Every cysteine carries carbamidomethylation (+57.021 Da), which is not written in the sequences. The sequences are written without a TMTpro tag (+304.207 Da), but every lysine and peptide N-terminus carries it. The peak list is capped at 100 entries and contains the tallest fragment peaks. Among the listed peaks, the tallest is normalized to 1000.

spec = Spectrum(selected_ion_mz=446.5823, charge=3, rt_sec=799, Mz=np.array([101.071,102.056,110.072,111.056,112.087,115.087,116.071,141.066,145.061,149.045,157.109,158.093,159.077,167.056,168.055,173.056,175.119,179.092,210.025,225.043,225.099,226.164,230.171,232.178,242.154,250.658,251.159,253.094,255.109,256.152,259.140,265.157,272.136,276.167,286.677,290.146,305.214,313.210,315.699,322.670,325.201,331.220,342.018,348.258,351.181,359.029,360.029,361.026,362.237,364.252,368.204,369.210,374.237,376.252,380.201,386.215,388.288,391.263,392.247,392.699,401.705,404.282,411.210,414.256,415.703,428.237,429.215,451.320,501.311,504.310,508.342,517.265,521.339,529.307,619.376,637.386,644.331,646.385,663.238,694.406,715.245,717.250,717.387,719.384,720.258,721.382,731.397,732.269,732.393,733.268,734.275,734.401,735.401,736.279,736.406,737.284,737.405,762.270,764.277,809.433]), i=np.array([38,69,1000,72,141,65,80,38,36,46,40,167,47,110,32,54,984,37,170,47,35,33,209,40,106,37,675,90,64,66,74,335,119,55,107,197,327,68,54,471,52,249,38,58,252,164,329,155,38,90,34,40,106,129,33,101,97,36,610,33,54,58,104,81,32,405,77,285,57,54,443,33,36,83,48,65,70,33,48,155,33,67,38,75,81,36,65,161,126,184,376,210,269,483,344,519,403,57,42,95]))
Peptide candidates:
  SHDGEGK (99%)
Modified residues: only the fixed ones
Formula: C44[13C]14H94N12[15N]4O19
Monoisotopic mass: 1336.7232 Da
Precursor error: +1.4 ppm
Cleavages seen: 6 of 6
Protein match: Dehydrin HIRD11 (HIRD11, Q9SLJ2)
Position in protein: 60-66
Organism: Arabidopsis thaliana
Precursor neutral mass: 1336.725 Da
Order not fixed by the main ion series: none
Ions assigned: 102.056: E immonium, 110.072: H immonium, 226.164: y1++, 256.152: b2-H2O++, 265.157: b2++, 305.214: cleaved tag, 322.670: b3++, 351.181: b4++, 364.252: a1, 392.247: b1, 415.703: b5++, 451.320: y1, 501.311: a2, 508.342: y2, 529.307: b2, 619.376: y3-H2O, 637.386: y3, 644.331: b3, 694.406: y4, 809.433: y5

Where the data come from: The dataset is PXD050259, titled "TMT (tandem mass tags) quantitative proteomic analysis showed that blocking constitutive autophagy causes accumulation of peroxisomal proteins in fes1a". This sample is of Arabidopsis thaliana origin. Conditions of this sample: material: seedlings; medium: MS solid medium. enzyme=trypsin. The spectra come from Q Exactive HF, and fragmentation was by HCD.